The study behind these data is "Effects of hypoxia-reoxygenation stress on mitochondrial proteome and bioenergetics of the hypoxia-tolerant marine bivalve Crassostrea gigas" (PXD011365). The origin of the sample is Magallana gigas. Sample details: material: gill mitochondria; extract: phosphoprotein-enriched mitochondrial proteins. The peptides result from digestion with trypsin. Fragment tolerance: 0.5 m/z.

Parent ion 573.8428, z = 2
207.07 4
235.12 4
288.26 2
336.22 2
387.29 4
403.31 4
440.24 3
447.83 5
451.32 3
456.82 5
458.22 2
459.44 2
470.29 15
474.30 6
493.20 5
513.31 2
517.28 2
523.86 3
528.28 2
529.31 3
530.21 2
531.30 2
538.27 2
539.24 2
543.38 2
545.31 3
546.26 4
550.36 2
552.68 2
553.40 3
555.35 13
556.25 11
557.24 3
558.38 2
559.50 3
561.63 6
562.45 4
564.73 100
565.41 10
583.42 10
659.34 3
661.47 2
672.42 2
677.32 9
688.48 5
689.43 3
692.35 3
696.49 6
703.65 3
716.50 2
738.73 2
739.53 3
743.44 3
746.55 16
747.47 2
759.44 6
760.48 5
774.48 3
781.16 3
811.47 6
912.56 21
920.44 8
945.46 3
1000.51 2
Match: YATDLLPLLK (0.99)
Theoretical neutral mass: 1145.6696 Da | Precursor mass error: +1.3 ppm | Share of listed intensity explained: 50% | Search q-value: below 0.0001 | Residues the ladder does not order: Y1-A2
Peak labels: 564.73 precursor-H2O^2; 912.56 y8; 470.29 y4; 583.42 y5; 677.32 b6; 811.47 y7; 696.49 y6; 456.82 y8^2; 235.12 b2; 207.07 a2; 546.26 b5-H2O; 659.34 b6-H2O; 774.48 b7; 1000.51 b9; 336.22 b3